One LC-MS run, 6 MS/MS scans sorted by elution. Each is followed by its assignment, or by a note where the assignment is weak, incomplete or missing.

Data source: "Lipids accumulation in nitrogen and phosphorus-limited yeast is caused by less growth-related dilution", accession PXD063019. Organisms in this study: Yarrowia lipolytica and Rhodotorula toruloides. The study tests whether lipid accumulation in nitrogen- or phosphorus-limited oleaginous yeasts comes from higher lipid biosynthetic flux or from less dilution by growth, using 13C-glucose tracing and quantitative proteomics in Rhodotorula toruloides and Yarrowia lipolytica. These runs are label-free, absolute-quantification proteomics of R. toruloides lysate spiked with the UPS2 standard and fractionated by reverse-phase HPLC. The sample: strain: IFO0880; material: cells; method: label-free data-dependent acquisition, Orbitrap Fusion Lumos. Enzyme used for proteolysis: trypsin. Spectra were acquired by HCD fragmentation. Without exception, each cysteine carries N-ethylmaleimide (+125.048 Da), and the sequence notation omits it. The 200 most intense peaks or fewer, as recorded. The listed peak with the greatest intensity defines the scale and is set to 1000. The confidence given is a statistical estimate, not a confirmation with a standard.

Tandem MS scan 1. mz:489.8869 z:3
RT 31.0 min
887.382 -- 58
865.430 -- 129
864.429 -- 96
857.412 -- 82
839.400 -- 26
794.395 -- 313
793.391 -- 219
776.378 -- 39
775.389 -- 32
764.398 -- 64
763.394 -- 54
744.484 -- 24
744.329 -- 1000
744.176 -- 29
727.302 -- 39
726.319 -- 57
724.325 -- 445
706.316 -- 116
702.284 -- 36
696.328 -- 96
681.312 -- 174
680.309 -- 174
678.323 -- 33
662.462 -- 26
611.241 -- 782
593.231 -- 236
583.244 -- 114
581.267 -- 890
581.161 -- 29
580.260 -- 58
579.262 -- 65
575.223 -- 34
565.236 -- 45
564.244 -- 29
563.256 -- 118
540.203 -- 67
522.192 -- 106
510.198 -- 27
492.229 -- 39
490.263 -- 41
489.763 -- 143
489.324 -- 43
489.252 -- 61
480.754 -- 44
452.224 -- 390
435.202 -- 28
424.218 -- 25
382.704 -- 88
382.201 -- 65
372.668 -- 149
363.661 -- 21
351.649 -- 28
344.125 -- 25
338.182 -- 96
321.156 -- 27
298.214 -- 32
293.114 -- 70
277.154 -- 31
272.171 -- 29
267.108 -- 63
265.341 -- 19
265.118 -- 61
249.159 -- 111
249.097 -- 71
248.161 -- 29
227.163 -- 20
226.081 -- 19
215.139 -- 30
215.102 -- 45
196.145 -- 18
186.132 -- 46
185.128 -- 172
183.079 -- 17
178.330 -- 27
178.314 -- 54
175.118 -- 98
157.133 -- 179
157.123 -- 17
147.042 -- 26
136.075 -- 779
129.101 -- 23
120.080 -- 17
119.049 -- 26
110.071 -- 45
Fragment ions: 175.118 (y1), 338.182 (y2), 452.224 (y3), 581.267 (y4), 744.329 (y5), 372.668 (y5++), 857.412 (y6), 267.108 (b2), 540.203 (b5), 611.241 (b6), 724.325 (b7), 887.382 (b8), 321.156 (y2-NH3), 435.202 (y3-NH3), 563.256 (y4-H2O), 564.244 (y4-NH3), 726.319 (y5-H2O), 727.302 (y5-NH3), 363.661 (y5-H2O++), 839.400 (y6-H2O), 249.097 (b2-H2O), 522.192 (b5-H2O), 593.231 (b6-H2O), 706.316 (b7-H2O), 583.244 (a6), 696.328 (a7), 157.133 (int. AL-CO), 185.128 (int. AL), 249.159 (int. LY-CO), 265.118 (int. YE-CO), 277.154 (int. LY), 293.114 (int. YE), 110.071 (imm H), 136.075 (imm Y), 186.132 (int. AL iso1)
Possible identities:
1) EHTN[+0.9840]GALYENYR 95%
Mods: deamidation on N4

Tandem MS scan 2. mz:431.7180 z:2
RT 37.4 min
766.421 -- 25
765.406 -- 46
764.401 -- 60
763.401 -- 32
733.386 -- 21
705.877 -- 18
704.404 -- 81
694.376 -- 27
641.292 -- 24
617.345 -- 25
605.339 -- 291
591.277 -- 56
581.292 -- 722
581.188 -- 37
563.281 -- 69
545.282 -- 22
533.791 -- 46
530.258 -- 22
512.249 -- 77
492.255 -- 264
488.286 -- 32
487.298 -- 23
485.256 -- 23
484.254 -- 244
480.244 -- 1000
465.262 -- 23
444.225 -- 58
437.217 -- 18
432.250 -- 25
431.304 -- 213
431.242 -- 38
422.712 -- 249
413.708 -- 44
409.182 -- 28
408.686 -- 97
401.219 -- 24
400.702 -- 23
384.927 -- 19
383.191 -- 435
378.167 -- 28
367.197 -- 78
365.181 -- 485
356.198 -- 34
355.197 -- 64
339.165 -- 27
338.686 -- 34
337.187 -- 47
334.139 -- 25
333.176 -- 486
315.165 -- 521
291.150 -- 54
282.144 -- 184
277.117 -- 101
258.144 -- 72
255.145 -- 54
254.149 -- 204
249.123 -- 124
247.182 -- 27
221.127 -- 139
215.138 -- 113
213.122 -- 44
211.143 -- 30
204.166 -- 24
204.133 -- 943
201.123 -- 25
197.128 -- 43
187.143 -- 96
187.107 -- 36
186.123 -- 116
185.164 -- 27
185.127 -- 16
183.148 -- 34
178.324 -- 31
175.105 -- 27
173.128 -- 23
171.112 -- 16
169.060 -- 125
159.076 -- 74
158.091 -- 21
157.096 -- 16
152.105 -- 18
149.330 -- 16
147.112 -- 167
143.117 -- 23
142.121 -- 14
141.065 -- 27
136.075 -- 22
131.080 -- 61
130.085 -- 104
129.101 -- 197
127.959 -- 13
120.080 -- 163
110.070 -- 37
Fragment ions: 147.112 (y1), 204.133 (y2), 333.176 (y3), 480.244 (y4), 581.292 (y5), 291.150 (y5++), 694.376 (y6), 169.060 (b2), 282.144 (b3), 383.191 (b4), 530.258 (b5), 129.101 (y1-H2O), 130.085 (y1-NH3), 186.123 (y2-H2O), 187.107 (y2-NH3), 315.165 (y3-H2O), 563.281 (y5-H2O), 338.686 (y6-H2O++), 733.386 (y7-H2O), 367.197 (y7-H2O++), 365.181 (b4-H2O), 512.249 (b5-H2O), 641.292 (b6-H2O), 141.065 (a2), 254.149 (a3), 355.197 (a4), 422.712 (prec-H2O++), 143.117 (int. GL-CO), 171.112 (int. GL), 187.143 (int. LT-CO), 197.128 (int. LT-H2O), 215.138 (int. LT), 221.127 (int. TF-CO), 249.123 (int. TF), 277.117 (int. FE), 334.139 (int. FEG), 378.167 (int. TFE), 120.080 (imm F), 356.198 (a4 iso1)
Possible identities:
1) [-18.0106]-EGLTFEGK 75%

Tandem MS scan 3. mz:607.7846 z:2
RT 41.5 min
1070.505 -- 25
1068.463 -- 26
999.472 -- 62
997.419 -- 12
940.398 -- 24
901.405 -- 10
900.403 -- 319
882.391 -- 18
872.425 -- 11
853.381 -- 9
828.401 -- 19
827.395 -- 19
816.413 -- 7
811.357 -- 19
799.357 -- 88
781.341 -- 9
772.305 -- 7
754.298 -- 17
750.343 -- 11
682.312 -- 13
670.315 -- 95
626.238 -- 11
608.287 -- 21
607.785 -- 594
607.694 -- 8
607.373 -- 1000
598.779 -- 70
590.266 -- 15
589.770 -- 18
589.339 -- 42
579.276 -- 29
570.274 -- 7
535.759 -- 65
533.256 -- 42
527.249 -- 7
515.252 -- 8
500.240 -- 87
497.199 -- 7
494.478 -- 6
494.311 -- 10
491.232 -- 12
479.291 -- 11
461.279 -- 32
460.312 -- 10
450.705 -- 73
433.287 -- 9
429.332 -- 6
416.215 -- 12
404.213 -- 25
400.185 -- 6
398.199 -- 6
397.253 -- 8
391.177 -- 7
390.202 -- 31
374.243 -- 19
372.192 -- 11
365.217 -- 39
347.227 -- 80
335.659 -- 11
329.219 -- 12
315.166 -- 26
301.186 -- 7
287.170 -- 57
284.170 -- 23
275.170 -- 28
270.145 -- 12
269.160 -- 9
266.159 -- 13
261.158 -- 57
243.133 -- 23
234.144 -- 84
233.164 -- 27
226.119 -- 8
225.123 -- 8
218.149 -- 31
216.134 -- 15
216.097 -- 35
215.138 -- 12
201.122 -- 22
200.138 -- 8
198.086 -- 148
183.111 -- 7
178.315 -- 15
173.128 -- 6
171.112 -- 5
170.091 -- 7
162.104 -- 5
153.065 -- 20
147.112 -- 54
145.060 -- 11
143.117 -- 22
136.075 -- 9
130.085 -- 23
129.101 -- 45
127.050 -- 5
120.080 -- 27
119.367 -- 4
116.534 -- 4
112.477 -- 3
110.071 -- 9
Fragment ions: 147.112 (y1), 218.149 (y2), 275.170 (y3), 404.213 (y4), 533.256 (y5), 670.315 (y6), 335.659 (y6++), 799.357 (y7), 400.185 (y7++), 900.403 (y8), 450.705 (y8++), 999.472 (y9), 500.240 (y9++), 1070.505 (y10), 535.759 (y10++), 579.276 (y11++), 145.060 (b2), 216.097 (b3), 315.166 (b4), 416.215 (b5), 682.312 (b7), 811.357 (b8), 940.398 (b9), 997.419 (b10), 1068.463 (b11), 129.101 (y1-H2O), 130.085 (y1-NH3), 200.138 (y2-H2O), 201.122 (y2-NH3), 781.341 (y7-H2O), 391.177 (y7-H2O++), 882.391 (y8-H2O), 491.232 (y9-H2O++), 570.274 (y11-H2O++), 127.050 (b2-H2O), 198.086 (b3-H2O), 398.199 (b5-H2O), 527.249 (b6-H2O), 287.170 (a4), 598.779 (prec-H2O++), 607.785 (prec++), 143.117 (int. AV-CO), 171.112 (int. AV), 497.199 (int. TEHE), 110.071 (imm H), 608.287 (prec++ iso1), 901.405 (y8 iso1)
Possible identities:
1) GSAVTEHEEGAK 99%
Mods: none

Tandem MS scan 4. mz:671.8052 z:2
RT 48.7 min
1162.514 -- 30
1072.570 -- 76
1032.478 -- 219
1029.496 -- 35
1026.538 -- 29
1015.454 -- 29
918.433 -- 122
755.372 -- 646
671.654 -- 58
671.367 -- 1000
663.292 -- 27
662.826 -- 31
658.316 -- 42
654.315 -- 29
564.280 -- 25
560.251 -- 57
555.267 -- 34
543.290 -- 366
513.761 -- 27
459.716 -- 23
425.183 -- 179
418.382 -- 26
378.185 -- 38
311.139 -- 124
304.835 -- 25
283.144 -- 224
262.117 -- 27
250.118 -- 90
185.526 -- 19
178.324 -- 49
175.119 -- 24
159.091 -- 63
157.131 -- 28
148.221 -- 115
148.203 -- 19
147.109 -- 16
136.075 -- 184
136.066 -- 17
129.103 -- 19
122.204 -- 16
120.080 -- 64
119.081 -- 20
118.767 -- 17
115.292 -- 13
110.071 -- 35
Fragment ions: 175.119 (y1), 543.290 (y5), 658.316 (y6), 755.372 (y7), 378.185 (y7++), 918.433 (y8), 459.716 (y8++), 1032.478 (y9), 311.139 (b2), 425.183 (b3), 1015.454 (y9-NH3), 1162.514 (y10-NH3), 283.144 (a2), 663.292 (prec-NH3++), 262.117 (int. FN), 120.080 (imm F), 136.075 (imm Y)
Possible identities:
1) YFNYPDPAAER 99%
Mods: none

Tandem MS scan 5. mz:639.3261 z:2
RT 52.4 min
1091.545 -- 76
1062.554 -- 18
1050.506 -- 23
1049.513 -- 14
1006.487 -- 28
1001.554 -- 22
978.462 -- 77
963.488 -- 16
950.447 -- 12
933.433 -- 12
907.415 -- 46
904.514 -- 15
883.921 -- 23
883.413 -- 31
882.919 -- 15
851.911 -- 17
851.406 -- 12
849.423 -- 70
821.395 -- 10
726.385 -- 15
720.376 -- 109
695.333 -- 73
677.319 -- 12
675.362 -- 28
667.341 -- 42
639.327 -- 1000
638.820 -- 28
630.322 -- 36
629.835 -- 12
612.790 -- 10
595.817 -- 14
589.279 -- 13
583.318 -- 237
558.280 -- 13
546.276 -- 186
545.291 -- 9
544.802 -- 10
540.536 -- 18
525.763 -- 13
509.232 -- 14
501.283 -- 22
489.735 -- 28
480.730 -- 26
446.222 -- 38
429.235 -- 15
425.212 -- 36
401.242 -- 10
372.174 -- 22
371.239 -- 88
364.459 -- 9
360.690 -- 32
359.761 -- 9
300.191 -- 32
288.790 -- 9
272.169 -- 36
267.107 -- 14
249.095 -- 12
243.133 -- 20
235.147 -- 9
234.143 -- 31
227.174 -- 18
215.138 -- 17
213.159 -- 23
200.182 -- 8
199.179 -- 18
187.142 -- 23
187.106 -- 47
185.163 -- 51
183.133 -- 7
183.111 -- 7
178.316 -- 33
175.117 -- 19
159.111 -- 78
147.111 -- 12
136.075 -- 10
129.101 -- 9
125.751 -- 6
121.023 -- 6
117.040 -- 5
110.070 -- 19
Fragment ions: 175.117 (y1), 272.169 (y2), 371.239 (y3), 583.318 (y5), 720.376 (y6), 360.690 (y6++), 849.423 (y7), 425.212 (y7++), 978.462 (y8), 489.735 (y8++), 1091.545 (y9), 546.276 (y9++), 595.817 (y10++), 187.106 (b2), 300.191 (b3), 429.235 (b4), 558.280 (b5), 695.333 (b6), 907.415 (b8), 1006.487 (b9), 480.730 (y8-H2O++), 677.319 (b6-H2O), 159.111 (a2), 401.242 (a4), 667.341 (a6), 630.322 (prec-H2O++), 639.327 (prec++), 185.163 (int. VL-CO), 213.159 (int. VL), 215.138 (int. LE-CO), 243.133 (int. LE), 249.095 (int. EH-H2O), 267.107 (int. EH), 372.174 (int. LEE), 509.232 (int. LEEH), 110.070 (imm H)
Possible identities:
1) SVLEEHPDVPR 99%
Mods: none

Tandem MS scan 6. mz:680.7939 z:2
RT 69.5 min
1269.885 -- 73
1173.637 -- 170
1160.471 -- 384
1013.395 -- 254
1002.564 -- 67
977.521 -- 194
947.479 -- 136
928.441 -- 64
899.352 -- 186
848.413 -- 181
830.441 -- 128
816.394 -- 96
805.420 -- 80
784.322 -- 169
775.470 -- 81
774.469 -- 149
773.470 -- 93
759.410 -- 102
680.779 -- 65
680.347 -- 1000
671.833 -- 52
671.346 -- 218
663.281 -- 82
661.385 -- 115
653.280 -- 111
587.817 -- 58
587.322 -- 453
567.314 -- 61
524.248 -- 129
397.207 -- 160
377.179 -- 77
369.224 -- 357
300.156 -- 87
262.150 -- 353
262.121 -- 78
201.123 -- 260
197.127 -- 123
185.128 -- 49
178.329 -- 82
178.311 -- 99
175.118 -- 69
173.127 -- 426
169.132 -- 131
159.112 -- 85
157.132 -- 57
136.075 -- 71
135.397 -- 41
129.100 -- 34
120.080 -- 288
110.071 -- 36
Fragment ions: 175.118 (y1), 262.150 (y2), 377.179 (y3), 524.248 (y4), 653.280 (y5), 784.322 (y6), 899.352 (y7), 1013.395 (y8), 1160.471 (y9), 201.123 (b2), 173.127 (a2), 120.080 (imm F)
Possible identities:
1) SLFNDMEFN[+0.9840]SR 99%
Mods: deamidation on N9